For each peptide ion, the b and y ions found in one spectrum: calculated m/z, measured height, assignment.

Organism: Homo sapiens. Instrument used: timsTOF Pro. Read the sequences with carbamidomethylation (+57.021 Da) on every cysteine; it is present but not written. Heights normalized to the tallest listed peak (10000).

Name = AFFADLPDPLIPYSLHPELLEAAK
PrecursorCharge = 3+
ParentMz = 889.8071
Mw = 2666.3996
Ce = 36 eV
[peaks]
366.18[5063] b3
531.31[4155] y5
552.25[7012] b5
665.33[6235] b6
734.40[10000] y13++
762.38[1428] b7
790.94[9219] y14++
870.49[4026] y8
896.01[6621] y16++
953.52[8442] y17++
1002.05[7661] y18++
1058.59[7144] y19++
1467.78[2727] y13

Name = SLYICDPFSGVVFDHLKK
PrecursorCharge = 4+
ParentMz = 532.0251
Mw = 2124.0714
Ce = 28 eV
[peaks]
364.19[7324] b3
388.29[7607] y3
443.76[7324] y7++
477.27[6196] b4
521.81[1409] y9++
525.35[5635] y4
565.32[8311] y10++
640.38[8872] y5
687.38[8730] y12++
787.45[10000] y6
849.38[3381] b7
886.51[8169] y7
1129.64[4648] y10

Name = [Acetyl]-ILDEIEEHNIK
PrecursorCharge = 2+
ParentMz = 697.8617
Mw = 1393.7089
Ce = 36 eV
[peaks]
374.24[4858] y3
384.21[6973] b3
511.30[10000] y4
513.26[6621] b4
626.34[2113] b5
640.34[775] y5
755.38[5986] b6
769.38[6270] y6
882.47[1902] y7
884.42[3521] b7
1011.51[1691] y8
1021.48[2747] b8
1126.54[3872] y9
1239.62[2183] y10

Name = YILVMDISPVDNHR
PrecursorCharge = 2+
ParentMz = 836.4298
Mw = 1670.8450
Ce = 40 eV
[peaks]
277.15[2568] b2
312.18[1896] y2
390.24[10000] b3
426.22[826] y3
489.31[3242] b4
541.25[2202] y4
620.35[1957] b5
640.32[2539] y5
735.37[2477] b6
737.37[5903] y6
824.40[1896] y7
848.46[1284] b7
935.49[1652] b8
937.48[1284] y8
1052.51[2998] y9
1183.55[1987] y10
1282.62[765] y11
1360.68[336] b12
1395.70[734] y12

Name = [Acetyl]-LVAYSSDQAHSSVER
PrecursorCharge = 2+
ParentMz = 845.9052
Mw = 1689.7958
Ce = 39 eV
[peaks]
255.17[10000] b2
304.16[3777] y2
326.21[8950] b3
403.23[3147] y3
489.27[7271] b4
490.26[909] y4
576.30[3286] b5
577.29[4265] y5
714.35[9858] y6
778.36[6924] b7
785.39[3008] y7
906.42[3357] b8
913.45[7412] y8
977.46[1888] b9
1028.48[2937] y9
1114.52[2798] b10
1115.51[2656] y10
1202.54[4126] y11
1288.58[2098] b12
1365.60[3147] y12
1436.64[3987] y13

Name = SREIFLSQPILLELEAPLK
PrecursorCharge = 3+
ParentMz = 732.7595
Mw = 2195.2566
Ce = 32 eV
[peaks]
260.20[811] y2
317.17[6284] b5++
357.25[5000] y3
373.18[5269] b3
373.71[8716] b6++
417.23[6826] b7++
428.29[3987] y4
456.77[6958] y8++
481.26[5742] b8++
486.27[1621] b4
513.32[3918] y9++
529.79[6553] b9++
557.33[4392] y5
586.33[5947] b10++
618.38[5269] y11++
633.34[7432] b5
642.87[5474] b11++
670.41[4866] y6
682.41[2028] y12++
699.41[5610] b12++
746.42[4729] b6
763.93[3582] b13++
799.46[8716] y7
833.45[3445] b7
912.54[10000] y8
912.55[6216] y16++
920.51[3040] b16++
961.51[6484] b8
1025.58[4932] b18++
1025.62[4932] y9
1058.56[2297] b9
1138.71[1554] y10
1235.76[2634] y11
1284.73[1554] b11
1363.82[2028] y12

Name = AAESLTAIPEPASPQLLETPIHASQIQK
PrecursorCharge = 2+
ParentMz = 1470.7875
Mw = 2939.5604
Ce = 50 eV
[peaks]
573.29[2363] b6
603.35[4182] y5
644.33[10000] b7
757.41[4182] b8
1021.58[9639] y9
1238.63[1818] b13

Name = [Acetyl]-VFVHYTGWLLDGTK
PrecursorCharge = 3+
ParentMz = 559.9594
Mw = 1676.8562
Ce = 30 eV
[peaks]
289.15[8467] b2
305.18[3547] y3
388.22[4839] b3
416.73[5322] y7++
420.21[4033] y4
445.24[4839] y8++
525.28[7178] b4
533.29[10000] y5
645.83[8306] y11++
646.38[9111] y6
687.35[8467] b11++
688.35[3064] b5
695.36[4919] y12++
789.39[1049] b6
832.46[4275] y7
846.41[887] b7
889.48[7500] y8
990.53[968] y9
1032.49[4839] b8
1145.58[806] b9
1153.59[2822] y10
1290.65[3467] y11

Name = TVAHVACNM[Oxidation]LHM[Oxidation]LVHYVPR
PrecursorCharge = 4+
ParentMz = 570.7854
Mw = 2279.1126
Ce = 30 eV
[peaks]
272.16[5762] b3
272.17[5098] y2
336.18[10000] y5++
371.24[4834] y3
409.22[3245] b4
508.29[3774] b5
515.78[7021] y8++
534.30[6489] y4
579.32[2847] b6
584.31[7285] y9++
625.79[2715] b11++
671.36[3975] y5
699.31[2649] b12++
714.37[1589] y11++
739.36[729] b7
770.43[3840] y6
851.40[3311] y13++
883.51[3445] y7
886.92[3774] y14++
936.46[3774] y15++
1000.43[3774] b9

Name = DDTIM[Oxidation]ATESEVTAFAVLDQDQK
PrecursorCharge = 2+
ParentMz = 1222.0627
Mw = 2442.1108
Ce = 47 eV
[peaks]
332.11[5405] b3
390.20[3604] y3
445.19[4414] b4
518.26[2612] y4
592.23[2612] b5
633.28[4775] y5
663.27[1802] b6
746.37[10000] y6
764.31[4414] b7
845.44[3423] y7
893.36[2252] b8
916.47[5044] y8
1063.54[3513] y9
1109.43[6309] b10
1134.58[2072] y10
1208.50[6938] b11
1235.63[2072] y11
1309.55[3423] b12
1527.65[901] b14
1550.77[5767] y14
1598.69[2522] b15

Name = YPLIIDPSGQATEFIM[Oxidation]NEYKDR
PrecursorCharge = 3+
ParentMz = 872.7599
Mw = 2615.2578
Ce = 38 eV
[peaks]
261.12[4443] b2
290.15[2815] y2
374.21[10000] b3
418.24[6221] y3
487.29[5112] b4
542.76[5483] y8++
581.30[3037] y4
600.38[4814] b5
680.81[3853] y10++
710.35[4741] y5
715.40[4741] b6
731.34[4519] y11++
812.46[2148] b7
824.39[4148] y6
859.40[3186] y14++
899.49[1482] b8
902.91[5186] y15++
951.44[8223] y16++
956.51[889] b9
971.43[2964] y7
1008.95[9927] y17++
1065.49[815] y18++
1084.51[4443] y8
1122.04[7852] y19++
1155.60[5259] b11
1178.58[3630] y20++
1221.58[3481] b21++
1256.65[815] b12
1461.67[3186] y11

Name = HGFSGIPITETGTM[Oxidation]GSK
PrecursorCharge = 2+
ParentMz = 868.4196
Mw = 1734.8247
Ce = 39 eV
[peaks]
234.14[2971] y2
291.17[1992] y3
342.16[3696] b3
429.19[2137] b4
438.20[2174] y4
486.21[4094] b5
539.25[2355] y5
596.27[1631] y6
599.29[10000] b6
696.35[1414] b7
697.32[724] y7
809.43[1558] b8
826.36[1594] y8
910.48[1305] b9
927.41[1377] y9
1039.52[1014] b10
1040.49[1087] y10
1137.55[1232] y11
1140.57[978] b11
1394.68[2211] y14
1445.67[362] b14

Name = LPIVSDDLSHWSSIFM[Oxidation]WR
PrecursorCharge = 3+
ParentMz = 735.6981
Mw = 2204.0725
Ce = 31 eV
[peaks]
211.14[7407] b2
324.23[7778] b3
361.20[6294] y2
384.70[4722] y5++
423.30[4536] b4
508.23[5835] y3
539.28[4907] b10++
632.32[7129] b11++
633.30[2314] y9++
655.30[5186] y4
675.84[9258] b12++
676.81[5557] y10++
719.35[2222] b13++
733.36[4814] y11++
740.38[2500] b7
768.39[6479] y5
775.90[5000] b14++
790.87[7129] y12++
848.38[10000] y13++
855.42[3796] y6
891.90[6113] y14++
940.50[926] b9
941.43[10000] y15++
942.45[9814] y7
997.98[4814] y16++
1046.50[2964] y17++
1077.56[1945] b10
1128.53[1852] y8
1265.59[1945] y9

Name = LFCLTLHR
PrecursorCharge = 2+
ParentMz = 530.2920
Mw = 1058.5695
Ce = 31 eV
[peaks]
261.16[1000] b2
312.18[2372] y2
421.19[2000] b3
425.26[3813] y3
526.31[8232] y4
635.32[1418] b5
639.39[6743] y5
799.42[10000] y6
885.47[581] b7
946.49[2256] y7